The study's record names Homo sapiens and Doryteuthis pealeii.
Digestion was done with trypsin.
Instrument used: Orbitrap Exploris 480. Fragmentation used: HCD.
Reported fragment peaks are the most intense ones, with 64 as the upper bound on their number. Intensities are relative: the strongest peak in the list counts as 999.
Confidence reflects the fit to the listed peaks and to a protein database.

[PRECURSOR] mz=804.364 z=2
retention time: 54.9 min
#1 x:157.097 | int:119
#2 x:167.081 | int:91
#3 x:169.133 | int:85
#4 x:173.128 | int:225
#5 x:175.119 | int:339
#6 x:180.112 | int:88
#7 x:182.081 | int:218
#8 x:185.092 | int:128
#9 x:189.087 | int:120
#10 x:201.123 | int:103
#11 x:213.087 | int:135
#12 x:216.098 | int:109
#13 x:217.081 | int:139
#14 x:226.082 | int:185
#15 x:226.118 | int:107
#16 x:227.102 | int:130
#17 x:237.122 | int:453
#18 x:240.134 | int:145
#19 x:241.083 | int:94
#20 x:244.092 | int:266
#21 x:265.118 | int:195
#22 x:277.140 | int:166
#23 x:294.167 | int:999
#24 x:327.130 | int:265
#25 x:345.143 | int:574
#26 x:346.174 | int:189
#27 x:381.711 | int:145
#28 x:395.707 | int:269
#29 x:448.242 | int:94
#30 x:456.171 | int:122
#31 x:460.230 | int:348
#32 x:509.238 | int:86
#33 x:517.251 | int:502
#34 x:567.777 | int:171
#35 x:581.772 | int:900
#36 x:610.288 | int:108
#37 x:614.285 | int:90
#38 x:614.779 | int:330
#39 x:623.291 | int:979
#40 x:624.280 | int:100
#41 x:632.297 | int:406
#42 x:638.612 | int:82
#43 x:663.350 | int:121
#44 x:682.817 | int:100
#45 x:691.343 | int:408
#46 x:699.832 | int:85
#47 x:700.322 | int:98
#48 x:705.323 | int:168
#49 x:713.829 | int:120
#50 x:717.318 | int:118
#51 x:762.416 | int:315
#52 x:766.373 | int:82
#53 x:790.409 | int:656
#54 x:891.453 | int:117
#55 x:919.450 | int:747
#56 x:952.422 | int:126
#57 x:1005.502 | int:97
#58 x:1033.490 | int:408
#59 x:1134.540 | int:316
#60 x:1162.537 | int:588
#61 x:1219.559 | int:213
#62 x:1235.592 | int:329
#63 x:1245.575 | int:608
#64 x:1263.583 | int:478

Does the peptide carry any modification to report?
No modifications to list.

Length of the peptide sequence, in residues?
The peptide has 13 residues.

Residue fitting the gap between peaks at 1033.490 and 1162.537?
That is a gap of 129.047, so it matches glutamate (E) (residue mass 129.043).

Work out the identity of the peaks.
y1 at 182.081; internal EN-CO at 216.098; internal EN-H2O at 226.082; internal TY-CO at 237.122; internal EN at 244.092; internal TY at 265.118; b2-NH3 at 277.140; b2 at 294.167; y2 at 345.143; b6²⁺ at 346.174; b7²⁺ at 395.707; b4 at 448.242; b8²⁺ at 460.230; b9²⁺ at 517.251; b10²⁺ at 581.772; b11-H2O²⁺ at 623.291; b11²⁺ at 632.297; a6 at 663.350; b6 at 691.343; b12²⁺ at 713.829; a7 at 762.416; b7 at 790.409; a8 at 891.453; b8 at 919.450; a9 at 1005.502; b9 at 1033.490; a10 at 1134.540; b10 at 1162.537; a11 at 1235.592; b11-H2O at 1245.575; b11 at 1263.583

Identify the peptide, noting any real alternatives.
RHPGGWVENETYY
Probability correct: 99%

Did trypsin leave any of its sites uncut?
1; cleavage was missed after R1.

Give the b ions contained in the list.
b2, b4, b6, b7, b8, b9, b10, b11 and b12.

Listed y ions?
y1 and y2.